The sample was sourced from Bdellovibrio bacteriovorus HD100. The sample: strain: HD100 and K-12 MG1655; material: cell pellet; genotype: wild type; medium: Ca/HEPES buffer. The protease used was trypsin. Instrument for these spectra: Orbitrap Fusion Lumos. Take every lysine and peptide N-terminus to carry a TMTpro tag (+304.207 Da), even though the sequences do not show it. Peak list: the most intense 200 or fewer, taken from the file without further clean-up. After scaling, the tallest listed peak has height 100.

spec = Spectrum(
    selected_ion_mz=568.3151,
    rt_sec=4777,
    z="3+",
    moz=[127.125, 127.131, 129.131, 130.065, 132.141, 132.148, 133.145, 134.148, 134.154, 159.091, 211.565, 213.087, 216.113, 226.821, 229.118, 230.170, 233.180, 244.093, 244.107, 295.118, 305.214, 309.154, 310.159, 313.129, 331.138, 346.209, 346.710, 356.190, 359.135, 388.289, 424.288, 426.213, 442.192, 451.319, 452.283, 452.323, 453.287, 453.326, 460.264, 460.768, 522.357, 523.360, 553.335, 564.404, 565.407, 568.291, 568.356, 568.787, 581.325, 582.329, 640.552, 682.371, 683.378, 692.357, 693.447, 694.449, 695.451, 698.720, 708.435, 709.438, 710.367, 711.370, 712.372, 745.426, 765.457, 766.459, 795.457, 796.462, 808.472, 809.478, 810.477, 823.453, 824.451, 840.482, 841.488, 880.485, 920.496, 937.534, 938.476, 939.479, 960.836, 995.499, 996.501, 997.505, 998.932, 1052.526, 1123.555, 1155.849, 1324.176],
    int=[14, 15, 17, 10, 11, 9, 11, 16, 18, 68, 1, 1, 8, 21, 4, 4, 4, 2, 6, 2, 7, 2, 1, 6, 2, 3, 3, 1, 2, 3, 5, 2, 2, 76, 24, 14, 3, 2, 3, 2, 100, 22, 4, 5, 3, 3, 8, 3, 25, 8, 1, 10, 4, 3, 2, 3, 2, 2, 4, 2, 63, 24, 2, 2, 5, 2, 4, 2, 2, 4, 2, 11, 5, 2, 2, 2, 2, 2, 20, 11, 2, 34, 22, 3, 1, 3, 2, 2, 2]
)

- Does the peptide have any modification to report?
  No, none.

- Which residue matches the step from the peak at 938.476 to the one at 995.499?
  For a gap of 57.023, the match is glycine (G), with residue mass 57.021.

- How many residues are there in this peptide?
  It has 9 residues.

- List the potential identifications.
  FEELDGWAK 0.99

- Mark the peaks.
  tag reporter 127.125, tag reporter 127.131, tag reporter 129.131, tag reporter 132.141, tag reporter 132.148, tag reporter 133.145, tag reporter 134.148, tag reporter 134.154, immonium W 159.091, internal-GW-CO 216.113, internal-LD 229.118, internal-GW 244.107, intact tag 305.214, y3-NH3^2+ 346.209, internal-DGW 359.135, a1 424.288, y1 451.319, b1 452.283, y1 M+1 452.323, b1 M+1 453.287, y1 M+2 453.326, y2 522.357, y2 M+1 523.360, a2 553.335, b2 581.325, b2 M+1 582.329, a3 682.371, a3 M+1 683.378, b3-H2O 692.357, y3 708.435, y3 M+1 709.438, b3 710.367, b3 M+1 711.370, b3 M+2 712.372, y4 765.457, y4 M+1 766.459, a4 795.457, a4 M+1 796.462, b4 823.453, b4 M+1 824.451, y5 880.485, b5 938.476, b5 M+1 939.479, b6 995.499, b6 M+1 996.501, b6 M+2 997.505

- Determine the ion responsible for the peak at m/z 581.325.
  The ion b2 gives the peak at m/z 581.325; it corresponds to the first 2 residues (FE), charge 1+.

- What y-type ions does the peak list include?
  y1, y2, y3, y4 and y5.

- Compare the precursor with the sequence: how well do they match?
  The calculated m/z comes out at 568.3147, for an error of +0.7 ppm.